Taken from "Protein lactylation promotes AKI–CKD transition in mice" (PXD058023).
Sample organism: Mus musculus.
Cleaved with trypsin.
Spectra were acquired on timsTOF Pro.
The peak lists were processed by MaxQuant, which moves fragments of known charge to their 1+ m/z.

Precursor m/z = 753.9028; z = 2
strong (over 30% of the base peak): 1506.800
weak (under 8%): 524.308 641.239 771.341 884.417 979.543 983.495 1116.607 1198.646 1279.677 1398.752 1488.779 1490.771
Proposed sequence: NLYHENIVK[+86.0368]YK [strong]
Mods: hydroxyisobutyrylation on K9 | Calculated monoisotopic mass: 1505.7878 Da | Matched intensity: 90% | Bond coverage: 6 of 10 | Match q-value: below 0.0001 | From protein: Tyrosine-protein kinase JAK1 (Jak1, P52332) | Location: 930-940 | Measured neutral mass: 1505.791 Da | Order not shown by the fragments: N1-L2, E5-N6, K9-K11
What each peak is: 524.308 y3, 771.341 b6, 884.417 b7, 979.543 y7, 983.495 b8, 1116.607 y8, 1279.677 y9, 1506.800 precursor